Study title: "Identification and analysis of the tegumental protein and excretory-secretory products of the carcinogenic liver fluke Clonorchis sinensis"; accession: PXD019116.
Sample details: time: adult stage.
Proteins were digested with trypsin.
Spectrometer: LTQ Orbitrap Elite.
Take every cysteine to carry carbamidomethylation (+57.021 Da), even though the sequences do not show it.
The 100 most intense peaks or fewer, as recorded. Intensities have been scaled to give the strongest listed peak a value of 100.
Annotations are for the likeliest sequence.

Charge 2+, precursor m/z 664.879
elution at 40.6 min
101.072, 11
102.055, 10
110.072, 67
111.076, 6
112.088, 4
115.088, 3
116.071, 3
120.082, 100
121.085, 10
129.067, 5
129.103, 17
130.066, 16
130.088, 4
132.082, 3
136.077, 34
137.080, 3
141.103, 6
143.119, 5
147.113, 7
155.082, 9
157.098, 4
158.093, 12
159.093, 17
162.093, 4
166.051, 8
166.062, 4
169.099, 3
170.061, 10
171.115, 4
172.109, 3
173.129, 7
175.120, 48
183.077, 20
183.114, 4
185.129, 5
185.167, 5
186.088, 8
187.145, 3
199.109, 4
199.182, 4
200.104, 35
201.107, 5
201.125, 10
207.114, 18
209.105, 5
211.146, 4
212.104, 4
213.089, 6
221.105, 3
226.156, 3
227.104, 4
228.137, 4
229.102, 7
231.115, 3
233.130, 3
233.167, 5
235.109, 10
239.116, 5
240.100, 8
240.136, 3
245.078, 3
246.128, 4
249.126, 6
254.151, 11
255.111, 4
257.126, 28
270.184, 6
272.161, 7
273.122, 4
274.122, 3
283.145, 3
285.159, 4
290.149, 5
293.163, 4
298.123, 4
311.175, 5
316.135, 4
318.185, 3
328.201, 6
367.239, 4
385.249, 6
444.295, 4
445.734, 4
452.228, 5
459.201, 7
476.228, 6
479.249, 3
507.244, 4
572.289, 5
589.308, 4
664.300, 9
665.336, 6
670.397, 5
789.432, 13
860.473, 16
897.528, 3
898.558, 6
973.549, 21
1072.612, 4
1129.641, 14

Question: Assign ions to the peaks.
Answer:
  175.12 y1
  290.15 y2
  476.23 y3
  589.31 y4
  789.43 y6
  860.47 y7
  973.55 y8
  1072.61 y9
  1129.64 y10
  200.10 b2
  257.13 b3
  158.09 y1-NH3
  273.12 y2-NH3
  459.20 y3-NH3
  572.29 y4-NH3
  183.08 b2-NH3
  239.12 b3-H2O
  240.10 b3-NH3
  172.11 a2
  254.15 internal LAS-H2O
  270.18 internal GVL
  272.16 internal LAS
  285.16 internal QGV
  385.25 internal LASL
  101.07 immonium Q
  112.09 immonium R-NH3
  159.09 immonium W
  201.11 b2 isotope

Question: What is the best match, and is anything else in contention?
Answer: AQGVLASLLWDR
P(correct): 99%

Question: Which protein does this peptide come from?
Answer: Citrate synthase (CSKR_105539, A0A8T1MCD1, Clonorchis sinensis), residues 428 to 439 (not unique: other genes encoding it, 1).

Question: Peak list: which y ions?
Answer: y1, y2, y3, y4, y6, y7, y8, y9 and y10.

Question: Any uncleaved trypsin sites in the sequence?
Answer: There are none.